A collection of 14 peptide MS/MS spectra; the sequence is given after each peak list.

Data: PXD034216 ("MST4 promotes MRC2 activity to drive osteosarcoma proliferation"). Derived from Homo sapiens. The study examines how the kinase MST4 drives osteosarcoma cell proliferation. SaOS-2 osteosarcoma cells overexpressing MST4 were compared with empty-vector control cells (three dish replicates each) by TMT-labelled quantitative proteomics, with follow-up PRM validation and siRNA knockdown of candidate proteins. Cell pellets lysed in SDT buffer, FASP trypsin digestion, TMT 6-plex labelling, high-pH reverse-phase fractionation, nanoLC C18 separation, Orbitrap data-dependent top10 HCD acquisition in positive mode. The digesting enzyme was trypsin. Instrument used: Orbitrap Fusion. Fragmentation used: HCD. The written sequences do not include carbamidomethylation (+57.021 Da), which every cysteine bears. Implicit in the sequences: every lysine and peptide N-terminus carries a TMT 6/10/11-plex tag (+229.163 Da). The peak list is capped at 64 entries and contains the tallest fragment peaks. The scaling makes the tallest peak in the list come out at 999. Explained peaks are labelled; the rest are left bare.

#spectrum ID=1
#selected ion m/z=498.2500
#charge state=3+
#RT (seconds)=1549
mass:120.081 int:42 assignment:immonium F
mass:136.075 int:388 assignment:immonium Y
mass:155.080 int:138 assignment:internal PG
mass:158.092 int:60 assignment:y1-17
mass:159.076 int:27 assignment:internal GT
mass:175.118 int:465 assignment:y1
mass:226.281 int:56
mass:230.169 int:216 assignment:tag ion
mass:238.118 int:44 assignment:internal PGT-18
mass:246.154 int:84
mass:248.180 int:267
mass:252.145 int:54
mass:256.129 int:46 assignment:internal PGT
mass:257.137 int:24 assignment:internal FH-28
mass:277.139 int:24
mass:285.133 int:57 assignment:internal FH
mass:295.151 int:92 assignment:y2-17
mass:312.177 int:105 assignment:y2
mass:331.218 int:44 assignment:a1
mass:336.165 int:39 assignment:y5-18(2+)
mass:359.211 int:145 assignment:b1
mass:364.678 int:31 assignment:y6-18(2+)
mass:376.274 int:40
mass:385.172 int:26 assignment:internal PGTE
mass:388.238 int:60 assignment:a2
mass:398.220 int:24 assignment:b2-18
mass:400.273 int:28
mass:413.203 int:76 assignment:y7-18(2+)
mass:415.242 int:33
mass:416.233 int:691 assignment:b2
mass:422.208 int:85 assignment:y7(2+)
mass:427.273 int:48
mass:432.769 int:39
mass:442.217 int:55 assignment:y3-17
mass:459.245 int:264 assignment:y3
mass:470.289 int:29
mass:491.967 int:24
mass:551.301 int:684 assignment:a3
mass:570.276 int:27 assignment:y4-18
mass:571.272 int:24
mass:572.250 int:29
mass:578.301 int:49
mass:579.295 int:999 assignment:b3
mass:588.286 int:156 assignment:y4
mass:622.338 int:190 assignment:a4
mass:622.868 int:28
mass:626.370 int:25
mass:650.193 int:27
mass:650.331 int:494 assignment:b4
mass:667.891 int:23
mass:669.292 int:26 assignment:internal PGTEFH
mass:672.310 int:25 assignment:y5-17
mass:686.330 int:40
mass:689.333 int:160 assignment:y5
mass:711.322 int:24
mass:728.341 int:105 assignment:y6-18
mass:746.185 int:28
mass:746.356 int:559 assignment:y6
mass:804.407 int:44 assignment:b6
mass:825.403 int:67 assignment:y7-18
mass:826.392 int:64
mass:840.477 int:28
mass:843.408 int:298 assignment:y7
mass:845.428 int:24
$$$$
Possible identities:
1) EGYAPGTEFHR, probability 99%
Modifications: only the fixed ones | Chemical formula: C64[13C]4H98N17[15N]O20 | Calculated mass: 1491.7309 Da | Mass error: -1.8 ppm | Cleavages seen: 10 of 10 | Order not fixed by the main ion series: none

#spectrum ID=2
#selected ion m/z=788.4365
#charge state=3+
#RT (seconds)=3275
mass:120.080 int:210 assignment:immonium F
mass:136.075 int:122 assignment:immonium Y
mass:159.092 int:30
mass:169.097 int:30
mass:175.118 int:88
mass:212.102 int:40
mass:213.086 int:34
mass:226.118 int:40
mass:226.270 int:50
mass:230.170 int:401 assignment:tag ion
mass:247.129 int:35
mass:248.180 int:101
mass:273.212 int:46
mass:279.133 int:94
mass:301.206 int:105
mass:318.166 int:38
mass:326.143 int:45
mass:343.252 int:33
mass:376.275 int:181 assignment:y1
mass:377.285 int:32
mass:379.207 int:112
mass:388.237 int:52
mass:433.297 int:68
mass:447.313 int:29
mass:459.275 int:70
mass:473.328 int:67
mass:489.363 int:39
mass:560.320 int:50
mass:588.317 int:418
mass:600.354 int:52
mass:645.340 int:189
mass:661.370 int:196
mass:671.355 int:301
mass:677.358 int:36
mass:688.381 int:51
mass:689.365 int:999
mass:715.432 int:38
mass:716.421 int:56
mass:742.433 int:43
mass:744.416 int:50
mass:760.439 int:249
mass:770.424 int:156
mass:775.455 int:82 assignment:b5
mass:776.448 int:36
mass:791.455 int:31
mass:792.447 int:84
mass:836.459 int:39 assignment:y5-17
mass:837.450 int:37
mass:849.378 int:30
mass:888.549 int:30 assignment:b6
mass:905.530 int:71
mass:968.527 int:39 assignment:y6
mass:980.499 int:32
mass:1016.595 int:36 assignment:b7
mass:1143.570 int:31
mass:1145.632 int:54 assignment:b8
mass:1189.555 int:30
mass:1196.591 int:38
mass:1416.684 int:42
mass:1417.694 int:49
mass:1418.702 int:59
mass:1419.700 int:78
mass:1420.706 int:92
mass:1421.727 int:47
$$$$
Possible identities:
1) FGVLELQEHLDTYNVK, probability 90%
Modifications: only the fixed ones | Chemical formula: C103[13C]8H173N23[15N]2O31 | Calculated mass: 2362.2938 Da | Mass error: -2.6 ppm | Cleavages seen: 6 of 15 | Order not fixed by the main ion series: F1-E5, H9-L10, D11-V15

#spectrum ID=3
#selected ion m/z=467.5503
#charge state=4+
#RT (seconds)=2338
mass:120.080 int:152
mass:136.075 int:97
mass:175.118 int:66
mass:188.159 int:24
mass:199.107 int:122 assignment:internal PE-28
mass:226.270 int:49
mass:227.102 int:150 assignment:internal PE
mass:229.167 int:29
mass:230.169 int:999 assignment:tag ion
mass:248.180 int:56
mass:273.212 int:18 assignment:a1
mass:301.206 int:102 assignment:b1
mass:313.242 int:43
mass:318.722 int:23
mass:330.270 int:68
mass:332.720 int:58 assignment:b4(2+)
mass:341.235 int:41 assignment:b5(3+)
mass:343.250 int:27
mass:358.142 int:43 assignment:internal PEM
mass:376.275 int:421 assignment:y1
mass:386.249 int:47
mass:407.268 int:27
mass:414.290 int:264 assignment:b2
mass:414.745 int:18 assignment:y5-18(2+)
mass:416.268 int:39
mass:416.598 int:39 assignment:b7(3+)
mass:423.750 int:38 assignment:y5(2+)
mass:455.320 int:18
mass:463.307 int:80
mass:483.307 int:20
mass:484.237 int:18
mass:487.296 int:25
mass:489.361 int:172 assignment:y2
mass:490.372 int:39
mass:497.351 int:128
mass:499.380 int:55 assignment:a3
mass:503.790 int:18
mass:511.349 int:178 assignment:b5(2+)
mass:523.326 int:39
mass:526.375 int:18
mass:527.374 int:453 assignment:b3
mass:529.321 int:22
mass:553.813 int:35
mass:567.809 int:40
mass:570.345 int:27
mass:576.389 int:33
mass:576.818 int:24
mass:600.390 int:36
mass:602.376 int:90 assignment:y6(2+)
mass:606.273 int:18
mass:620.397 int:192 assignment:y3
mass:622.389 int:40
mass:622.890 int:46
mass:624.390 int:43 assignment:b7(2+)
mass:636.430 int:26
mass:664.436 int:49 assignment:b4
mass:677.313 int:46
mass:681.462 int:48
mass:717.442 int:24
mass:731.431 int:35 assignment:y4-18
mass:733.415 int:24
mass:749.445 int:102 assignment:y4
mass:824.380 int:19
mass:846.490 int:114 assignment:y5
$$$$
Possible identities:
1) ALLHKPEMIK, probability 99%
Modifications: only the fixed ones | Chemical formula: C78[13C]12H154N17[15N]3O19S | Calculated mass: 1866.1733 Da | Mass error: -0.7 ppm | Cleavages seen: 9 of 9 | Order not fixed by the main ion series: none

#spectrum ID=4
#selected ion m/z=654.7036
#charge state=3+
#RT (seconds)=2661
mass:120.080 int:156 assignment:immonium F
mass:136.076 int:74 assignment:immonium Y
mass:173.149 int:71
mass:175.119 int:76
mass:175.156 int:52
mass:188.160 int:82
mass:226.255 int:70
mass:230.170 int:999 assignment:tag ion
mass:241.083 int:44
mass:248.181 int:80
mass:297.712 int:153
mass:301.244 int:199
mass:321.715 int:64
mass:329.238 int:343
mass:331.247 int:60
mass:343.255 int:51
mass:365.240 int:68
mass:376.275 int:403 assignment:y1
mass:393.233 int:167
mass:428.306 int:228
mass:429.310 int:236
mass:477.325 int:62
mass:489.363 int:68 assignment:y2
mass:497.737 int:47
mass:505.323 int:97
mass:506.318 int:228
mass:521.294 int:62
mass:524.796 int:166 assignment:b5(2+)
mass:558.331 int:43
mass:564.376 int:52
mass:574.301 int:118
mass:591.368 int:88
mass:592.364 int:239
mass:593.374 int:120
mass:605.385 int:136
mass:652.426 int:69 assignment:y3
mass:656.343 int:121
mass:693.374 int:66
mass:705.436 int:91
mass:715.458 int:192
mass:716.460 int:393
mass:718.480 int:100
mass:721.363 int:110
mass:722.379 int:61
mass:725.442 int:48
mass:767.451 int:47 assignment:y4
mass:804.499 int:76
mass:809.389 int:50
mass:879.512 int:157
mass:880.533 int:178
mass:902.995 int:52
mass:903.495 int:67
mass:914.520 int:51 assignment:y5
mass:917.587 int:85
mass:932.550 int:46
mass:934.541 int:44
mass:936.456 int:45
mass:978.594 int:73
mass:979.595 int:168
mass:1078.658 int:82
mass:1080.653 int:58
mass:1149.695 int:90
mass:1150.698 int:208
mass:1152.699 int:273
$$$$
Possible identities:
1) KTMNDFDYLK, probability 90%
Modifications: only the fixed ones | Chemical formula: C81[13C]12H147N16[15N]3O24S | Calculated mass: 1961.0901 Da | Mass error: -0.6 ppm | Cleavages seen: 5 of 9 | Order not fixed by the main ion series: K1-D5

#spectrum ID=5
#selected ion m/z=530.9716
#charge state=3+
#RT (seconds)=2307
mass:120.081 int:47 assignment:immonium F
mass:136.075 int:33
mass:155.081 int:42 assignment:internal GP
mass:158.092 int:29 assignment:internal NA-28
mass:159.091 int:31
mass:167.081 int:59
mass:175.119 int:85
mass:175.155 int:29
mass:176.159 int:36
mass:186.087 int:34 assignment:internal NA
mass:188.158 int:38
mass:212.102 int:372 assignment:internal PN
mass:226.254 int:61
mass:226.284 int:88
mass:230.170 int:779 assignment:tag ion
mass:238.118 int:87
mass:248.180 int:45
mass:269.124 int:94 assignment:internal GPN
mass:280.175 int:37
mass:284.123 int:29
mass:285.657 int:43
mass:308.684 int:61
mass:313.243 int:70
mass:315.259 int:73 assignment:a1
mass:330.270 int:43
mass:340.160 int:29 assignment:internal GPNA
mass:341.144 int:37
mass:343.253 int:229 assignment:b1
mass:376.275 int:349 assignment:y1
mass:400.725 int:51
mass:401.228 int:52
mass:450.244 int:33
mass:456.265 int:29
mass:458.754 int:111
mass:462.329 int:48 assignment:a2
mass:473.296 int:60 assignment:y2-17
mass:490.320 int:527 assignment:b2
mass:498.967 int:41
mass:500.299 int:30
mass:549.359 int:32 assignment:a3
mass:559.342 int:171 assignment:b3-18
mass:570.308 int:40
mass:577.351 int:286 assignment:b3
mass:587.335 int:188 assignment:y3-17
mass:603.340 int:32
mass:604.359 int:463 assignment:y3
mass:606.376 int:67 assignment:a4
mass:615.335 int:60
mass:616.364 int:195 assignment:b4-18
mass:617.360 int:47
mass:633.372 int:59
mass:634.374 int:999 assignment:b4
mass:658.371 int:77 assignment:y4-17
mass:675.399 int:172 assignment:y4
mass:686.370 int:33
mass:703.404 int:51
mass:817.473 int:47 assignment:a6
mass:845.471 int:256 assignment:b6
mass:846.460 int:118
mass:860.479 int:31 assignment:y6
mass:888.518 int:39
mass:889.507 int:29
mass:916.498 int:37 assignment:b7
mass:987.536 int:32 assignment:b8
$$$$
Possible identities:
1) LFSGPNAANNK, probability 99%
Modifications: only the fixed ones | Chemical formula: C65[13C]8H117N17[15N]2O20 | Calculated mass: 1589.8931 Da | Mass error: -0.1 ppm | Cleavages seen: 9 of 10 | Order not fixed by the main ion series: none

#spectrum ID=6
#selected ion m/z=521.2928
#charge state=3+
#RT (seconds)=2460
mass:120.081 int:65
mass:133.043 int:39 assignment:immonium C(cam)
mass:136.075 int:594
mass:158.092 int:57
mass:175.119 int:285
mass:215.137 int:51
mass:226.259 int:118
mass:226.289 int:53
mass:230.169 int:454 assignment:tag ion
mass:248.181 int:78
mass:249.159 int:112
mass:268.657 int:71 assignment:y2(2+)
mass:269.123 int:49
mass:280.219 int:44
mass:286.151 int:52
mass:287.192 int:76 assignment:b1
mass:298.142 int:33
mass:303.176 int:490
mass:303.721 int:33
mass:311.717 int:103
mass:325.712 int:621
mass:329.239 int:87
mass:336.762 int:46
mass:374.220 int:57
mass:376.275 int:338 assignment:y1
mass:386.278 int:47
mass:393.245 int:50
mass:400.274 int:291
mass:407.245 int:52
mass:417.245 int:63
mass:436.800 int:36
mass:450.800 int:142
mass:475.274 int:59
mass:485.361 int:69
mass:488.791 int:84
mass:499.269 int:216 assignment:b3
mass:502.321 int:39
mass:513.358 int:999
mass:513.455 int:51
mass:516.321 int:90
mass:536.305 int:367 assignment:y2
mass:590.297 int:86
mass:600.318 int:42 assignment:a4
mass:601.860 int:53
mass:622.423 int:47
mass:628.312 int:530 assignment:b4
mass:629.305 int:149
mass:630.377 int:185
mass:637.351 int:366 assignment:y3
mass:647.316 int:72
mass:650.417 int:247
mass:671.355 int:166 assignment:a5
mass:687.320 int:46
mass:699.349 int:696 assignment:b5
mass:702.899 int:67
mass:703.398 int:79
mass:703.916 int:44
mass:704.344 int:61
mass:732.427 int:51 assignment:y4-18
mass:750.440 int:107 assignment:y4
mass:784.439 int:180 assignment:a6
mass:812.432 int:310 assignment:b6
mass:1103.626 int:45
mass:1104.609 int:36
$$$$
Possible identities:
1) GPDEALLTCK, probability 99%
Modifications: only the fixed ones | Chemical formula: C62[13C]8H118N14[15N]2O21S | Calculated mass: 1560.8587 Da | Mass error: -1.4 ppm | Cleavages seen: 8 of 9 | Order not fixed by the main ion series: P2-D3

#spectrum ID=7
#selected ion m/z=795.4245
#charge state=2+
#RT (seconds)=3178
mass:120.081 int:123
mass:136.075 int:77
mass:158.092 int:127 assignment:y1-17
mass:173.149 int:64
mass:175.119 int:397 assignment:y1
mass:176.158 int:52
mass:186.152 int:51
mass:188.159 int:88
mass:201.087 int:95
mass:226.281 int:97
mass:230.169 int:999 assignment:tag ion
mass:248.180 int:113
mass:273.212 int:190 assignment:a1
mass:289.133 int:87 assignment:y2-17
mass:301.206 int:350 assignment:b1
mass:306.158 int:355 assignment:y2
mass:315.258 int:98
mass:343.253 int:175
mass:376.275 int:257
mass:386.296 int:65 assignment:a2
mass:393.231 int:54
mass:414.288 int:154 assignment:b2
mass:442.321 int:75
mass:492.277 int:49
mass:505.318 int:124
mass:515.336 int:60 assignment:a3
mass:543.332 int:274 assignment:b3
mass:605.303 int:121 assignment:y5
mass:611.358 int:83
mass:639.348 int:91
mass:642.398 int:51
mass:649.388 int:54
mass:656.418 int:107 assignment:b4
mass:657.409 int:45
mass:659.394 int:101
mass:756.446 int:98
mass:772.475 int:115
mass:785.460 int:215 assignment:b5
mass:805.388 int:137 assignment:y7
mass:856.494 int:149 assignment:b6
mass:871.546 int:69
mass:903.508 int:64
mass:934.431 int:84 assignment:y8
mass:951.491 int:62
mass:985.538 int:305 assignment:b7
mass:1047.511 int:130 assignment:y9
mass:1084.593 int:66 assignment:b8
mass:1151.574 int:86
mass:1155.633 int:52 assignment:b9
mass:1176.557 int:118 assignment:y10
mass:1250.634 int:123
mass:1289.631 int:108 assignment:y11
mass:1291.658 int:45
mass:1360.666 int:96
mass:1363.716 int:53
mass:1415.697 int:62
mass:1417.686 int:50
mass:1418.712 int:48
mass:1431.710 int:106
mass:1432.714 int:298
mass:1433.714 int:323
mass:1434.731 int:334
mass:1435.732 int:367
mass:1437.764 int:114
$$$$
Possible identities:
1) ALELEAEVAEMR, probability 99%
Modifications: only the fixed ones | Chemical formula: C65[13C]4H117N16[15N]O23S | Calculated mass: 1588.8333 Da | Mass error: +0.7 ppm | Cleavages seen: 11 of 11 | Order not fixed by the main ion series: none

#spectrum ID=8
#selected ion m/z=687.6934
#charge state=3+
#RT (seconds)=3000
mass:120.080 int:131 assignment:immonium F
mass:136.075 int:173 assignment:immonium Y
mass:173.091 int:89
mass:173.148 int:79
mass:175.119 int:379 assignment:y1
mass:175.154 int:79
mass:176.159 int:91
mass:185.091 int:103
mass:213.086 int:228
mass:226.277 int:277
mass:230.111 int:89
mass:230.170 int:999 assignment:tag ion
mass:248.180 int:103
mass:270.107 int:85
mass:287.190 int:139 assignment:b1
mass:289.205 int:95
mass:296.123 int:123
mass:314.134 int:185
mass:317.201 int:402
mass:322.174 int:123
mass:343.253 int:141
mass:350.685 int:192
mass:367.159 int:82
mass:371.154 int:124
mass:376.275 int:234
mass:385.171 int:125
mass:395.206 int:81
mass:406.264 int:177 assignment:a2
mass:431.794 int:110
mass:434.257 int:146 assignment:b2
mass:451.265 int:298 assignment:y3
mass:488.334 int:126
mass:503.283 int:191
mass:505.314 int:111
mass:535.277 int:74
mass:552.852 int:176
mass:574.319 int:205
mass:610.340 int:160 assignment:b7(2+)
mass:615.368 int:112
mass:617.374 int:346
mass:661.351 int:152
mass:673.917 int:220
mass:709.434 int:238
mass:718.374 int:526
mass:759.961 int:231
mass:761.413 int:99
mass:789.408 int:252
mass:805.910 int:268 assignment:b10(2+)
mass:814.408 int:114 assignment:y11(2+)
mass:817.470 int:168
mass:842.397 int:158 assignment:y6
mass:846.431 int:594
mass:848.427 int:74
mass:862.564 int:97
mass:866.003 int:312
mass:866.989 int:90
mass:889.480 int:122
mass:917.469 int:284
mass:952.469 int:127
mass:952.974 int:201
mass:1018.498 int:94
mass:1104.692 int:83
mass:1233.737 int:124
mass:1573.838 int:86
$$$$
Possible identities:
1) GFPSEKDFEDYIR, probability 90%
Modifications: only the fixed ones | Chemical formula: C89[13C]8H143N19[15N]2O28 | Calculated mass: 2060.0621 Da | Mass error: -1.8 ppm | Cleavages seen: 5 of 12 | Order not fixed by the main ion series: P3-D7, F8-D10, Y11-I12

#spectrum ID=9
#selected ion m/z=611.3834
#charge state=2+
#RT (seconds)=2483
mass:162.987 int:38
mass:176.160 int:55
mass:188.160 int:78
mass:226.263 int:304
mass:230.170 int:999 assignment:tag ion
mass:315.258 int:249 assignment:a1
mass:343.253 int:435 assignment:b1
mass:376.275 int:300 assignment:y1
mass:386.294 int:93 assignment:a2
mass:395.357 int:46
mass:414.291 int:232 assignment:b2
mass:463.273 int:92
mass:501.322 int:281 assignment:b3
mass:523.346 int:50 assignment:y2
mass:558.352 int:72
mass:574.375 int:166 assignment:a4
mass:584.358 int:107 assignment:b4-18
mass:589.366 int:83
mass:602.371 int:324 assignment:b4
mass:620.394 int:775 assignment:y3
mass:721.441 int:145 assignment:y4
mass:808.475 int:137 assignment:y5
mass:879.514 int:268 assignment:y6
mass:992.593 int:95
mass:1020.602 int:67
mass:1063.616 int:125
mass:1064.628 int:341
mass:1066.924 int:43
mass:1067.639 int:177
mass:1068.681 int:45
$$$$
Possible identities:
1) LASTPFK, probability 99%
Modifications: only the fixed ones | Chemical formula: C52[13C]8H98N10[15N]2O14 | Calculated mass: 1220.7535 Da | Mass error: -1.0 ppm | Cleavages seen: 6 of 6 | Order not fixed by the main ion series: none

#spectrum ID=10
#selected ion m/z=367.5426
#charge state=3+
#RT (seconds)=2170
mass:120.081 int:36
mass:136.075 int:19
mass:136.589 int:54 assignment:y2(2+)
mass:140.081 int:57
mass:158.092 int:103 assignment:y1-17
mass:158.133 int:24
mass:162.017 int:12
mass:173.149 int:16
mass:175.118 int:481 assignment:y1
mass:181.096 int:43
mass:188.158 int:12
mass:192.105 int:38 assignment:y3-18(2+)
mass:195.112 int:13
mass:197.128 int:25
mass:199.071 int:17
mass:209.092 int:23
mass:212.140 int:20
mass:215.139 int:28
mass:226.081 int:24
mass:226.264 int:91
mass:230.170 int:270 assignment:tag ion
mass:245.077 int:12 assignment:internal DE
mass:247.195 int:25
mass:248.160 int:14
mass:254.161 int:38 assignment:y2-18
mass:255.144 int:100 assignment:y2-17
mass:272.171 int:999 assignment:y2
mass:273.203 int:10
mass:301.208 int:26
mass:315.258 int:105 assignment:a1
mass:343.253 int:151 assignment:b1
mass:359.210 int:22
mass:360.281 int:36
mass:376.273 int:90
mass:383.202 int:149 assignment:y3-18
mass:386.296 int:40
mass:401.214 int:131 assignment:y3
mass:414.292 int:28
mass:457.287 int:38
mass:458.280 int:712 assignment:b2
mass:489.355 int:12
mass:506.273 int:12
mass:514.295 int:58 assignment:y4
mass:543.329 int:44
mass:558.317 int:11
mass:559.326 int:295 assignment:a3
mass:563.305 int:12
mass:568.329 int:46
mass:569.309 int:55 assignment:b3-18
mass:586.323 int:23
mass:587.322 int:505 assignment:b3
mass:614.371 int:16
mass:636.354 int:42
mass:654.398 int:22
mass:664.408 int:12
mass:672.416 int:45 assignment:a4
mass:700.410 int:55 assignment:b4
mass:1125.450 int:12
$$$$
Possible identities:
1) IDELEPR, probability 99%
Modifications: only the fixed ones | Chemical formula: C45[13C]4H82N11[15N]O16 | Calculated mass: 1099.6076 Da | Mass error: -1.5 ppm | Cleavages seen: 6 of 6 | Order not fixed by the main ion series: none

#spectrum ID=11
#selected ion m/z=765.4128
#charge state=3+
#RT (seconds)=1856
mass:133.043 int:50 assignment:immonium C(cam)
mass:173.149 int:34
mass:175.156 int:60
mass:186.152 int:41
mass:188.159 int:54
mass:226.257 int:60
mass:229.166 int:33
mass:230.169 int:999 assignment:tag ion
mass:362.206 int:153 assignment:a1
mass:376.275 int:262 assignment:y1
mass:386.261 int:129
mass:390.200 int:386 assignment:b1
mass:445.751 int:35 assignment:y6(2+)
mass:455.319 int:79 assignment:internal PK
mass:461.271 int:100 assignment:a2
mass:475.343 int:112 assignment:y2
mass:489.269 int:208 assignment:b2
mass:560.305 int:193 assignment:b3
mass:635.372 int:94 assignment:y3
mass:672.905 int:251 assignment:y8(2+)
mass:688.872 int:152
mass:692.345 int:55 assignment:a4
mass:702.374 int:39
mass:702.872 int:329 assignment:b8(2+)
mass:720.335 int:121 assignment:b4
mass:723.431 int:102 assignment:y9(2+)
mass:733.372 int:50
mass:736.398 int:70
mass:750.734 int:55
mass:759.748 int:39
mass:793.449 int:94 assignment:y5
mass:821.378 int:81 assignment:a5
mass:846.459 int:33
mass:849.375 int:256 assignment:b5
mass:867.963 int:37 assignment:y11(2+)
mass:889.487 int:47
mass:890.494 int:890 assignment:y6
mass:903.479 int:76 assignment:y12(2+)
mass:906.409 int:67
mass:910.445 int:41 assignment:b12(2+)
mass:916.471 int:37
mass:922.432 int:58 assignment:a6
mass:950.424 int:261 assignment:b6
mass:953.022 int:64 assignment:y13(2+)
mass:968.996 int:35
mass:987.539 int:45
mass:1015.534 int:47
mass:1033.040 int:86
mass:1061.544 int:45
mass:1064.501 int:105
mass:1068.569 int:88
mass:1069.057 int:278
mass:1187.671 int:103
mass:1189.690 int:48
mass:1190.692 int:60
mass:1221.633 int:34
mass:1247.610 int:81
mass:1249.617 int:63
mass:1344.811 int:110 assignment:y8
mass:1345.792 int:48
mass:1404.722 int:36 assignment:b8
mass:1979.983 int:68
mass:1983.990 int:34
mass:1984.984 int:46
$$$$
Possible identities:
1) CVACETPKPGTCVK, probability 99%
Modifications: only the fixed ones | Chemical formula: C89[13C]12H171N22[15N]3O28S3 | Calculated mass: 2293.2201 Da | Mass error: -1.5 ppm | Cleavages seen: 11 of 13 | Order not fixed by the main ion series: P7-K8, G10-T11

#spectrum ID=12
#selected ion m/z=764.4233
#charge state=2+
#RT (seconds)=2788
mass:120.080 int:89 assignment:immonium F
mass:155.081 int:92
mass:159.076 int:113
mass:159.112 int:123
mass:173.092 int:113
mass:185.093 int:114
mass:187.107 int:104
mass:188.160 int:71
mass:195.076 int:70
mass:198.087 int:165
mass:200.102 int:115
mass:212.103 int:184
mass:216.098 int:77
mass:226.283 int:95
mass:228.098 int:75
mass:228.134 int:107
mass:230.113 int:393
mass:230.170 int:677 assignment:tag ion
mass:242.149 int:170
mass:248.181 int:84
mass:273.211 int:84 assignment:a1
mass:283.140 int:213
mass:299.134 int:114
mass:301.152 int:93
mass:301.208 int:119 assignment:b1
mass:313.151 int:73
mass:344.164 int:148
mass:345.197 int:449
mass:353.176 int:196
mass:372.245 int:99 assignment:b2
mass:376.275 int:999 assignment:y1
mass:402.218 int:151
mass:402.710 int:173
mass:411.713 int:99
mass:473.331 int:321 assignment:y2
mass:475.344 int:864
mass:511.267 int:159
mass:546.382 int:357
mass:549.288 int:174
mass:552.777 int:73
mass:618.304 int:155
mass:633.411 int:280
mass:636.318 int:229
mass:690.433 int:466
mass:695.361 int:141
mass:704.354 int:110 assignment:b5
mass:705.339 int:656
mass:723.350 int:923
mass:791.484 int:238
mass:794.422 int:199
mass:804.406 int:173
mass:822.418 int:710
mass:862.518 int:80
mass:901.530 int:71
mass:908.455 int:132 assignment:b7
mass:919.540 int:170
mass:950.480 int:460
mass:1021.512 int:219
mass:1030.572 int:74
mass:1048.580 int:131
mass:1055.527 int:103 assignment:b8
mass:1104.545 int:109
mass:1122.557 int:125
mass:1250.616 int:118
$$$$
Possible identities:
1) AATACFGFPK, probability 90%
Modifications: only the fixed ones | Chemical formula: C65[13C]8H112N14[15N]2O17S | Calculated mass: 1526.8321 Da | Mass error: -0.0 ppm | Cleavages seen: 6 of 9 | Order not fixed by the main ion series: T3-C5, F6-G7

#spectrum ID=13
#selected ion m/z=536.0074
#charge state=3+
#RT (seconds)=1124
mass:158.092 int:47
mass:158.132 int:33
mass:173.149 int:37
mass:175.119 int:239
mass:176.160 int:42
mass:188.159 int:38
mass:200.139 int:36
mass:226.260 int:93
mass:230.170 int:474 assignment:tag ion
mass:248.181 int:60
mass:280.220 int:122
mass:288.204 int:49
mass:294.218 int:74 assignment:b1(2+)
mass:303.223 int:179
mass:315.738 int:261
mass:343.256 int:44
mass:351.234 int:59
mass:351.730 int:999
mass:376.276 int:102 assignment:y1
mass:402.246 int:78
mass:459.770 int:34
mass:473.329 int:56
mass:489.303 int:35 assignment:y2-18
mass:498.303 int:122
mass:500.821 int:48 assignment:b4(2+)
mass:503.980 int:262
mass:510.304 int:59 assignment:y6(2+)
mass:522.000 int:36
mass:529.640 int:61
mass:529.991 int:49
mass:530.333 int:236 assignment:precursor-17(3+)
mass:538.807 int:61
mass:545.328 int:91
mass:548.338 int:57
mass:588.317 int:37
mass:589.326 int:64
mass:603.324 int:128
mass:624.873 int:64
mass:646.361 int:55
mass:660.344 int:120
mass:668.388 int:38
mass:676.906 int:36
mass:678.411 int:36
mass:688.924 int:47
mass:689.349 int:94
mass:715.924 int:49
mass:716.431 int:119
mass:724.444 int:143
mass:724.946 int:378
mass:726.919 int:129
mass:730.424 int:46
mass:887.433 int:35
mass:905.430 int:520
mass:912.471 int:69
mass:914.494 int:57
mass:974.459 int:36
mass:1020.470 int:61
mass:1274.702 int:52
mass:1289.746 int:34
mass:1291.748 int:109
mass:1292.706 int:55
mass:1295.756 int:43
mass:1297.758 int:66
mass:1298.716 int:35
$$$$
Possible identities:
1) KRQEVMK, probability 85%
Modifications: only the fixed ones | Chemical formula: C62[13C]12H131N16[15N]3O17S | Calculated mass: 1605.0005 Da | Mass error: -0.1 ppm | Cleavages seen: 3 of 6 | Order not fixed by the main ion series: R2-E4, V5-M6

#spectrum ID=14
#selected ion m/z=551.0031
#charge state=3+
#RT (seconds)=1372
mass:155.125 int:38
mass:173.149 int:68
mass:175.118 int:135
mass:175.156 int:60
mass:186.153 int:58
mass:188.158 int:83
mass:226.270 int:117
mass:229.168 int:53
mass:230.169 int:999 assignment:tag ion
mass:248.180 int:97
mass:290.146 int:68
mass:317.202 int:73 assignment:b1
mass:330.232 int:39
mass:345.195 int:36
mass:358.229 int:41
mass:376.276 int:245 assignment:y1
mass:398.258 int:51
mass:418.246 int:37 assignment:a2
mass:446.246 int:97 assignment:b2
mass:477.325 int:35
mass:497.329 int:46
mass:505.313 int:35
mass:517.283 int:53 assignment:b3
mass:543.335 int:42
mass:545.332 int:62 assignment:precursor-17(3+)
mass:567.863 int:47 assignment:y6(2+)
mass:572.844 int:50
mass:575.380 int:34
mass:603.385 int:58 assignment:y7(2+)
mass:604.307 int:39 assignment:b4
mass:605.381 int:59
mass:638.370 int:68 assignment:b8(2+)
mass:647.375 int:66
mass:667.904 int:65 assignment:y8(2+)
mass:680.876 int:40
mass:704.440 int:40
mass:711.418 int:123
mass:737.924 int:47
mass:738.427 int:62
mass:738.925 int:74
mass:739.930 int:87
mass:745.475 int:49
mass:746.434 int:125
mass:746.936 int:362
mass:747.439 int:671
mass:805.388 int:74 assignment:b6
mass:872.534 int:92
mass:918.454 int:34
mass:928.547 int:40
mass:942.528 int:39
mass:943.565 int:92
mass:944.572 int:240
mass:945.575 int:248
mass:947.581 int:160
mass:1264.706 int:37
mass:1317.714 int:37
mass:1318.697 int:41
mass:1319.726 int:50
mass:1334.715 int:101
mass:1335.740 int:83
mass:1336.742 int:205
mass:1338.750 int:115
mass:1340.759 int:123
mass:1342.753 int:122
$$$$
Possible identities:
1) SEASSNLKK, probability 90%
Modifications: only the fixed ones | Chemical formula: C63[13C]12H130N15[15N]3O22 | Calculated mass: 1649.9921 Da | Mass error: -2.8 ppm | Cleavages seen: 6 of 8 | Order not fixed by the main ion series: S5-N6, L7-K8